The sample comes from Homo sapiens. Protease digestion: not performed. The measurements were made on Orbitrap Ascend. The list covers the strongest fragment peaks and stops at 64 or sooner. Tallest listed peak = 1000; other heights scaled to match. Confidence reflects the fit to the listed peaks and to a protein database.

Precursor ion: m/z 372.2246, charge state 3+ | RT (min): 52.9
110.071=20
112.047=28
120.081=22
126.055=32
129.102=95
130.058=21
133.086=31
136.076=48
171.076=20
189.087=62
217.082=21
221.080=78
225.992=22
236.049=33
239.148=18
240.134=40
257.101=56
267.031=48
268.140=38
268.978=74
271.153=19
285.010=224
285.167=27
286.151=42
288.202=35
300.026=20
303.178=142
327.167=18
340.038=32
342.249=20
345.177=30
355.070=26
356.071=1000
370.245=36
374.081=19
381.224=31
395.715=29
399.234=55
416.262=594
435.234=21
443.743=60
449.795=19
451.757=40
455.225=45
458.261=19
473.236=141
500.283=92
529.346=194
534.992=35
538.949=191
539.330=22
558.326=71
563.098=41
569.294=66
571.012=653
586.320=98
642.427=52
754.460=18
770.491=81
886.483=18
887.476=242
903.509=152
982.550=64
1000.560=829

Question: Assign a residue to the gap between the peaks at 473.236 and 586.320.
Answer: Observed difference: 113.084. Matching residue: leucine or isoleucine (L/I). Residue mass: 113.084.

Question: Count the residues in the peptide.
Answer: It contains 9 residues.

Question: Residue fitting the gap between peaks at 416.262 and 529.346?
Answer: The two peaks differ by 113.084; this matches leucine or isoleucine (L/I), residue mass 113.084.

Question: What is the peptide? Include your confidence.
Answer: {"SEKQLIQRL": 0.99}

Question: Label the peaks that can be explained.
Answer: 189.087 [a2] | 217.082 [b2] | 288.202 [y2] | 327.167 [b3-H2O] | 345.177 [b3] | 370.245 [int(KQL)] | 399.234 [y3-NH3] | 416.262 [y3] | 449.795 [y7^2] | 455.225 [b4-H2O] | 473.236 [b4] | 529.346 [y4] | 558.326 [a5] | 569.294 [b5-NH3] | 586.320 [b5] | 642.427 [y5] | 770.491 [y6]

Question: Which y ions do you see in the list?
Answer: y2, y3, y4, y5, y6 and y7.